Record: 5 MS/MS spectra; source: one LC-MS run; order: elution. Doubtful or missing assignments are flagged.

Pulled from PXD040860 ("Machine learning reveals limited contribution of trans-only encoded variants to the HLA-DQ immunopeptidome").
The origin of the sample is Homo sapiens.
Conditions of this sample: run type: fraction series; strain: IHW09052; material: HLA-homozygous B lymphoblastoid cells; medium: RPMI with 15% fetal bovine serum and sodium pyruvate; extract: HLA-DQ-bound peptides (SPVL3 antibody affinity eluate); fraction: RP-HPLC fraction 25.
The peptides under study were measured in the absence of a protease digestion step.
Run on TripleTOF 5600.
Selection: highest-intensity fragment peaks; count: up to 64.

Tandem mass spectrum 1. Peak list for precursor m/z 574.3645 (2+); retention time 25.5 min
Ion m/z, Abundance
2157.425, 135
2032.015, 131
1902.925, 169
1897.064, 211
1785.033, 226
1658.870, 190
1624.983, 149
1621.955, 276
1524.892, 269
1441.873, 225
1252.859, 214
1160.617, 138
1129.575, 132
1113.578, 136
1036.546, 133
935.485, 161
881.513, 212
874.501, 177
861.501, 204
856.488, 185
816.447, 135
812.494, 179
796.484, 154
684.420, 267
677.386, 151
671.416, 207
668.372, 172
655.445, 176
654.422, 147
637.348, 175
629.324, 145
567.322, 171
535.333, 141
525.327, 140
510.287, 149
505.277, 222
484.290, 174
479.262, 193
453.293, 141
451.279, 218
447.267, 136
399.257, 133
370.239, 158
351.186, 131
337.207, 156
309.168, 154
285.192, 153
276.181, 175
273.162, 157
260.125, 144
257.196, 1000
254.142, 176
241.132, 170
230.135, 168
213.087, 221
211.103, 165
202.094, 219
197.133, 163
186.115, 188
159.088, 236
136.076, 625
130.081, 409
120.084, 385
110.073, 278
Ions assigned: no ion series assigned
Sequences that fit: unidentified
Measured neutral mass: 1146.714 Da

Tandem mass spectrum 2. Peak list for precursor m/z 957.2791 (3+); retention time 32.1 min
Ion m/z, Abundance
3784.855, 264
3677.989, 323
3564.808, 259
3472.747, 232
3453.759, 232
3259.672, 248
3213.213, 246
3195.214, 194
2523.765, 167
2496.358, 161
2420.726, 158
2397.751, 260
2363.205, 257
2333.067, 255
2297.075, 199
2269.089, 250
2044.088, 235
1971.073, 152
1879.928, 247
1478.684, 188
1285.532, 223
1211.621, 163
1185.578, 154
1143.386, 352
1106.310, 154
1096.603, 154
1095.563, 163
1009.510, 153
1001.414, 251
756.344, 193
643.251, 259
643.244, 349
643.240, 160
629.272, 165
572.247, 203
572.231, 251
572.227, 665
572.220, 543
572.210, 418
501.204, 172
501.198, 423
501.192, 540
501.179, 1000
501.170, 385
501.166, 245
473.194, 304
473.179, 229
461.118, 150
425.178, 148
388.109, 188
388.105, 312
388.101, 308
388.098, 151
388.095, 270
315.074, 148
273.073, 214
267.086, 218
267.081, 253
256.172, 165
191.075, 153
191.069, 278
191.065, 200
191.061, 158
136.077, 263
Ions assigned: no ion series assigned
Sequences that fit: unidentified
Measured neutral mass: 2868.815 Da

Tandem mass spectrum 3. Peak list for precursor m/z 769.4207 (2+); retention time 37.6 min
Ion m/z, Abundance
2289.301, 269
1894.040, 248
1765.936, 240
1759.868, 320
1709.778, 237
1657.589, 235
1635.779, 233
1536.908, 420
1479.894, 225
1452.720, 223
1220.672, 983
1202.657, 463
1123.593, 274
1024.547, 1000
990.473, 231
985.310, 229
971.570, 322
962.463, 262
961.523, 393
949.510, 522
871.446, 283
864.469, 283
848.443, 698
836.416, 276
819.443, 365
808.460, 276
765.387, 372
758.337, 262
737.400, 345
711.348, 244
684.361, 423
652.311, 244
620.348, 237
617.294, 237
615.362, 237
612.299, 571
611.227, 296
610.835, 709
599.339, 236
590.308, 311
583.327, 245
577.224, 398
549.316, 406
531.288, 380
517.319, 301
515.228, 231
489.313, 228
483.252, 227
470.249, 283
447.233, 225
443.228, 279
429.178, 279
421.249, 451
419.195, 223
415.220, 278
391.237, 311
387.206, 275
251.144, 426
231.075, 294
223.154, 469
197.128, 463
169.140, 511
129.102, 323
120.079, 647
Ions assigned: 737.400 -> y7 | 808.460 -> y8 | 1024.547 -> y10 | 1123.593 -> y11 | 1220.672 -> y12 | 610.835 -> y12++ | 684.361 -> y13++ | 415.220 -> b4 | 1202.657 -> y12-H2O | 583.327 -> b6-H2O | 421.249 -> VHLA internal | 612.299 -> PVSEAQ internal | 120.079 -> F immonium
Sequences that fit: {"GLFPVSEAQVHLALG": 0.90}
Modifications: none
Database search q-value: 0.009
Source protein: Intercellular adhesion molecule 1 (ICAM1, P05362)
Measured neutral mass: 1536.827 Da

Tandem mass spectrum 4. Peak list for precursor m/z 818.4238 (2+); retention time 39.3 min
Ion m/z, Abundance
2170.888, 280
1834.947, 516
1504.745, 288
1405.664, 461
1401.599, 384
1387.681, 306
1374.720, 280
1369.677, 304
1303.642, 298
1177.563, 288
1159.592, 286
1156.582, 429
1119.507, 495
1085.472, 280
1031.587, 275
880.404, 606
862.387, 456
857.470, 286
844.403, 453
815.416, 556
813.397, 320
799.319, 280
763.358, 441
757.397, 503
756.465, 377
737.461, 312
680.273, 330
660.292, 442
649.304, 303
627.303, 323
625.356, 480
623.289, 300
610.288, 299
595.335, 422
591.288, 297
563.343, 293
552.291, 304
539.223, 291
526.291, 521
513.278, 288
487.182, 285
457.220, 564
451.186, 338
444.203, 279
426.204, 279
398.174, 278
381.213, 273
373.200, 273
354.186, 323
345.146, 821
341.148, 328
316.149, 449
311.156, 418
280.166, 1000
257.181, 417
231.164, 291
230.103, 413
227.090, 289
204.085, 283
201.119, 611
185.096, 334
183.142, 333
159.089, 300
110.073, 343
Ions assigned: 231.164 -> y2 | 756.465 -> y7 | 857.470 -> y8 | 201.119 -> b2 | 444.203 -> b4 | 591.288 -> b5 | 880.404 -> b8 | 1177.563 -> b11 | 1405.664 -> b13 | 1504.745 -> b14 | 311.156 -> b3-H2O | 426.204 -> b4-H2O | 660.292 -> b6-H2O | 862.387 -> b8-H2O | 1159.592 -> b11-H2O | 1387.681 -> b13-H2O | 316.149 -> SVE internal | 625.356 -> PLSVEV internal
Sequences that fit: {"VTQDFSTTPLSVEVL": 0.95}
Modifications: none
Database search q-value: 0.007
Source protein: Tenascin (TNC, P24821)
Measured neutral mass: 1634.833 Da

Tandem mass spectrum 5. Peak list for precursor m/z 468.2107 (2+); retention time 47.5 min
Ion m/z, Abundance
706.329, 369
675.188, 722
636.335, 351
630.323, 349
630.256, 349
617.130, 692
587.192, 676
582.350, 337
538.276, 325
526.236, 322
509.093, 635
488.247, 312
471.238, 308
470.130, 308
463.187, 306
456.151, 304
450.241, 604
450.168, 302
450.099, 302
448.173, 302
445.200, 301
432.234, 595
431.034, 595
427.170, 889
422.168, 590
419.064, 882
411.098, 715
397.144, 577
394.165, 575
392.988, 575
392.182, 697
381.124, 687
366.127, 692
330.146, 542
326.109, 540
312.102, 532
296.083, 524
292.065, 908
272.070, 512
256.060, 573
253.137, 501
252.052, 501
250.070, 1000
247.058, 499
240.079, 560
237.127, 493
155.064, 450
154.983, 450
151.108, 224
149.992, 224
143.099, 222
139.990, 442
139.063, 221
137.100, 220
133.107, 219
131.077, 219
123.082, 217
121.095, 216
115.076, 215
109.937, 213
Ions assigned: no ion series assigned
Sequences that fit: unassigned
Measured neutral mass: 934.407 Da